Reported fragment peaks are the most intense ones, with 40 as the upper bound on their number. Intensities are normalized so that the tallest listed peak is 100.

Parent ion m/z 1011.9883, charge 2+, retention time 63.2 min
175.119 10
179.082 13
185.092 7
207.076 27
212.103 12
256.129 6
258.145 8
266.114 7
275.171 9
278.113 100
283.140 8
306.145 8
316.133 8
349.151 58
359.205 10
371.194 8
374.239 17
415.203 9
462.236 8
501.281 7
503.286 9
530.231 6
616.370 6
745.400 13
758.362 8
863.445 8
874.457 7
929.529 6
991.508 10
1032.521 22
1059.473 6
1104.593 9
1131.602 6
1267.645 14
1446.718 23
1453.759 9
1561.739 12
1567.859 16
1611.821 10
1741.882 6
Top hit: [+43.0058]-YAAIDPSMVSAEELEVQK, 0.99
Calculated mass: 2021.9616 Da
Error: +0.2 ppm
Bonds covered: 13 of 17
Order not fixed by the main ion series: P6-M8, S10-A11, Q17-K18
Interpreted peaks:
179.082  a1
185.092  int PS
207.076  b1
258.145  y2-NH3
275.171  y2
278.113  b2
316.133  int PSM
349.151  b3
371.194  int AAID
374.239  y3
415.203  int PSMV
462.236  b4
503.286  y4
616.370  y5
745.400  y6
874.457  y7
1032.521  y9
1131.602  y10
1446.718  y13
1561.739  y14

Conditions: Source organism: Homo sapiens. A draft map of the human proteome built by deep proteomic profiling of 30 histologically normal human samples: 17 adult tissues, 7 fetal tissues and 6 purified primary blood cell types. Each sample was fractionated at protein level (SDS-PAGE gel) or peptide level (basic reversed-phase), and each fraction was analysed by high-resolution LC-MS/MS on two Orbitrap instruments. Conditions of this sample: clinical group: histologically normal; time: adult; material: monocytes; extract: basic reversed-phase peptide fractionation; method: basic reversed-phase fractionation, LTQ Orbitrap Elite; fraction: 17. Cleavage enzyme: trypsin. Precursor fragmentation: HCD.